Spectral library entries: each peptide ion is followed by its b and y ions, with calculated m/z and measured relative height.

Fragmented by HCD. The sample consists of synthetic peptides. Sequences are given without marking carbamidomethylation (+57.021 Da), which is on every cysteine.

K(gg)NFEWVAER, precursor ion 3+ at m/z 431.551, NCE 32
175.119=0.43 [y1]  304.162=0.12 [y2]  330.677=0.03 [y5(2+)]  357.188=0.13 [b2]  375.199=1.00 [y3]
474.267=0.62 [y4]  504.257=0.17 [b3]  633.299=0.18 [b4]  660.346=0.48 [y5]  789.389=0.09 [y6]
819.378=0.11 [b5]

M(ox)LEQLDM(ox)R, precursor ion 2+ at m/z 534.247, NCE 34
175.119=0.18 [y1]  261.127=0.64 [b2]  322.154=0.86 [y2]  390.169=0.39 [b3]  437.181=0.44 [y3]
518.228=0.10 [b4]  550.265=0.36 [y4]  678.324=0.59 [y5]  807.367=1.00 [y6]  920.451=0.20 [y7]

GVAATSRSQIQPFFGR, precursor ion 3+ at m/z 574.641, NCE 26
157.097=0.17 [b2]  228.134=0.16 [b3]  299.171=0.04 [b4]  312.169=0.09 [y5(2+)]  379.209=0.01 [y3]
429.725=0.02 [b9(2+)]  486.267=0.02 [b10(2+)]  550.296=0.01 [b11(2+)]  623.330=0.49 [y5]  661.852=0.18 [y11(2+)]
712.376=0.49 [y12(2+)]  747.894=0.44 [y13(2+)]  751.389=0.08 [y6]  774.402=0.10 [b15(2+)]  783.413=1.00 [y14(2+)]
858.443=0.09 [b9]  864.473=0.01 [y7]  971.527=0.04 [b10]  1099.585=0.04 [b11]